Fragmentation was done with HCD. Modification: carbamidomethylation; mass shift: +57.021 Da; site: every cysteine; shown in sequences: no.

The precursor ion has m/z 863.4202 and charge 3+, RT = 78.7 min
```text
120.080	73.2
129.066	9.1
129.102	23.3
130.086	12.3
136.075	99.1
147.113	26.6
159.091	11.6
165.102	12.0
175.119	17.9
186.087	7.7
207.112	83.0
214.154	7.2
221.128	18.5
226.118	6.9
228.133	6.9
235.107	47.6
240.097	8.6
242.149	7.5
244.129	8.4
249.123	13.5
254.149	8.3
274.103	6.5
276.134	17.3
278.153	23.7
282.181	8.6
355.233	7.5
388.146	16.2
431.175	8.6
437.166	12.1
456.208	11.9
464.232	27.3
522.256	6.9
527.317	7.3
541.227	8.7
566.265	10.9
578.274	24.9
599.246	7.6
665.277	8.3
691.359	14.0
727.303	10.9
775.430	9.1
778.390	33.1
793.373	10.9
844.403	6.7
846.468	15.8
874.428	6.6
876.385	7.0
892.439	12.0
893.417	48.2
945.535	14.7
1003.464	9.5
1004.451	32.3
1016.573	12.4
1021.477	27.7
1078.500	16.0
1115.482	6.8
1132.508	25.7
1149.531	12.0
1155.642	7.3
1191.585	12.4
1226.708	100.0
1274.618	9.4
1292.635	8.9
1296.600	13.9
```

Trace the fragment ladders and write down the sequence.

Precursor at m/z 863.4202 and 3+, hence neutral mass 2587.239 Da.

y fragments, read from the C-terminus, starting with one water and one proton (19.018):
y1 147.113: +128.095 = K
y2 278.153: +131.040 = M
y3 464.232: +186.079 = W
y4 578.274: +114.042 = N
y5 691.359: +113.085 = L/I
y6 778.390: +87.031 = S
y7 893.417: +115.027 = a gap consistent with D
y9 1149.531: +256.114 = a gap consistent with Q + Q
y10 1296.600: +147.069 = F
How far from the last y ion to MH+? 1291.65 = residues not identified by this step

b series, read from the N-terminus, beginning at a proton (1.007):
b2 235.107: +234.100 = perhaps A + Y, or F + S, or H + P (order unknown)
b4 437.166: +202.059 = perhaps A + M, or D + S (order unknown)
b6 665.277: +228.111 = perhaps D + L/I, or E + V, or M + P (order unknown)
b7 793.373: +128.096 = K
b8 892.439: +99.066 = V
b9 1021.477: +129.038 = E
b10 1078.500: +57.023 = G
b11 1191.585: +113.085 = L/I
b12 1292.635: +101.050 = T

Putting the steps together: <gap 234.100><gap 202.059><gap 228.111>KVEGLTF<gap 256.114><gap 115.027>SLNWMK. This is not a full sequence. L is written for L/I.

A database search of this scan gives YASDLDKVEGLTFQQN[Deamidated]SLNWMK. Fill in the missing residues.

234.100 Da is YA, whose residues add up to 234.100.
202.059 Da is SD, whose residues add up to 202.059.
228.111 Da is LD, whose residues add up to 228.111.
256.114 Da is QQ, whose residues add up to 256.117.
115.027 Da is N[Deamidated], whose residues add up to 115.027.
Total: 2587.226 Da calculated, 2587.239 Da from the precursor.

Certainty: very strong
Ions assigned: immonium F = 120.080 | y1-H2O = 129.102 | y1-NH3 = 130.086 | immonium Y = 136.075 | y1 = 147.113 | immonium W = 159.091 | a2 = 207.112 | int. TF-CO = 221.128 | int. LN = 228.133 | b2 = 235.107 | int. DK = 244.129 | int. TF = 249.123 | int. ASD = 274.103 | int. FQ = 276.134 | y2 = 278.153 | int. SDLD = 431.175 | b4 = 437.166 | y3 = 464.232 | y9-H2O++ = 566.265 | y4 = 578.274 | b6 = 665.277 | y5 = 691.359 | y6 = 778.390 | b7 = 793.373 | b8-H2O = 874.428 | y7-NH3 = 876.385 | b8 = 892.439 | y7 = 893.417 | b9-H2O = 1003.464 | b9-NH3 = 1004.451 | b9 = 1021.477 | b10 = 1078.500 | y9-NH3 = 1132.508 | y9 = 1149.531 | b11 = 1191.585 | b12-H2O = 1274.618 | b12 = 1292.635 | y10 = 1296.600